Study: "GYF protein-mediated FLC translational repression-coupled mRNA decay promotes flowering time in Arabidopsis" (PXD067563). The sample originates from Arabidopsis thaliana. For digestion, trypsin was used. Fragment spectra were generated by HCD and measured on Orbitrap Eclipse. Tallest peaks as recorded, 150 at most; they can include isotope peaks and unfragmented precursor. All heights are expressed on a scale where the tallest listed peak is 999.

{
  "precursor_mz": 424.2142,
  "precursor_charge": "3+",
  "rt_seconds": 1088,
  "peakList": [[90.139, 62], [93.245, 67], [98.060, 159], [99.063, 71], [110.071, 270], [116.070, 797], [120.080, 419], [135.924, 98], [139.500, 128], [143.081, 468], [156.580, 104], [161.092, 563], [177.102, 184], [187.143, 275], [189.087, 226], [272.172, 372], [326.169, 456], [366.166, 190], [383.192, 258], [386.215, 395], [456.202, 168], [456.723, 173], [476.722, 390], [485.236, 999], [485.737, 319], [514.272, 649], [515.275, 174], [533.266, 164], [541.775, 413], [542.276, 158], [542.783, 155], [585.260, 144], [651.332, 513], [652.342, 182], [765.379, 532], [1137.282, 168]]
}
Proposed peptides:
1. STLGFNHQNPR, probability 99%
PTMs: none
Elemental formula: C54H83N19O17
Precursor error: -0.5 ppm
Bond coverage: 8 of 10
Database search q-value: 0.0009
Fragment annotation: 272.172 y2 | 386.215 y3 | 514.272 y4 | 651.332 y5 | 326.169 y5++ | 765.379 y6 | 383.192 y6++ | 456.723 y7++ | 485.236 y8++ | 541.775 y9++ | 189.087 b2 | 476.722 y8-NH3++ | 533.266 y9-NH3++ | 161.092 a2 | 456.202 internal GFNH | 110.071 imm H | 120.080 imm F | 485.737 y8++ M+1 | 515.275 y4 M+1 | 542.276 y9++ M+1 | 542.783 y9++ M+2